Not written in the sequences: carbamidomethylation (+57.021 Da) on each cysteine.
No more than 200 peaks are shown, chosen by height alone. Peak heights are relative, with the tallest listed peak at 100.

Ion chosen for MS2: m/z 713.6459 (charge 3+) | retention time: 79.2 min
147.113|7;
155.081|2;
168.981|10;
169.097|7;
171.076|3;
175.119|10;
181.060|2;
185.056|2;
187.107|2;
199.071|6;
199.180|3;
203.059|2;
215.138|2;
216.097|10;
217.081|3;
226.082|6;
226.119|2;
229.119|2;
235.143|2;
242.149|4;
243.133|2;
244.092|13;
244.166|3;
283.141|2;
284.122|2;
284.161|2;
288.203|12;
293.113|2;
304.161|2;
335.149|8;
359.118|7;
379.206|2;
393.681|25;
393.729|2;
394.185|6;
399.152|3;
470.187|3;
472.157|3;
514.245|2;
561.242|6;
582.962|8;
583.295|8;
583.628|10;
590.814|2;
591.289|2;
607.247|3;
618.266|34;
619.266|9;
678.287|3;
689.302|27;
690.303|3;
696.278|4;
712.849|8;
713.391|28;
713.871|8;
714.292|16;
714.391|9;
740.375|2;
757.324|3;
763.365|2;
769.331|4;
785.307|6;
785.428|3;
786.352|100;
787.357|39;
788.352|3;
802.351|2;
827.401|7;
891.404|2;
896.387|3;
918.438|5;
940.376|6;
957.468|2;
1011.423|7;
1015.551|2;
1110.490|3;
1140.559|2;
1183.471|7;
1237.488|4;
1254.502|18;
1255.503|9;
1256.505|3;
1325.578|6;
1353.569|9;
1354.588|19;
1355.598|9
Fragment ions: [(175.12, "y1"), (335.15, "y2"), (561.24, "y4"), (618.27, "y5"), (689.30, "y6"), (786.35, "y7"), (393.68, "y7(2+)"), (1354.59, "y13"), (244.09, "b2"), (359.12, "b3"), (1183.47, "b11"), (1254.50, "b12"), (1353.57, "b13"), (769.33, "y7-NH3"), (226.08, "b2-H2O"), (216.10, "a2"), (1325.58, "a13"), (155.08, "int PG"), (169.10, "int PA"), (226.12, "int PAG"), (284.12, "int PGE"), (399.15, "int PGED"), (470.19, "int PGEDA"), (394.19, "y7(2+) iso1"), (619.27, "y5 iso1"), (690.30, "y6 iso1"), (787.36, "y7 iso1"), (1255.50, "b12 iso1"), (1256.51, "b12 iso2"), (1355.60, "y13 iso1")]
Suggested sequence: NEDFAAHPGEDAVPAGPECR
Certainty: high, 99%
Also possible: n/a
Theoretical neutral mass: 2137.9123 Da
Backbone bonds with an ion: 11 of 19
Residues whose order the peaks leave open: N1-E2, F4-H7, P8-D11, P17-E18

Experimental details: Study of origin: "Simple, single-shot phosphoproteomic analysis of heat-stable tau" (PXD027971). Organisms in this study: Macaca mulatta and Rattus norvegicus. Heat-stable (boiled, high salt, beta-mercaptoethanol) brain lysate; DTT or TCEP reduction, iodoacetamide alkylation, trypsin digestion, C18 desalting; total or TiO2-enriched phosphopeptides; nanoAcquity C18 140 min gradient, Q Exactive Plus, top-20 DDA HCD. The sample: material: dorsolateral prefrontal cortex; time: 25.3 years of age; age group: aged; extract: heat-stable fraction, total lysate (unenriched). Digestion enzyme: trypsin.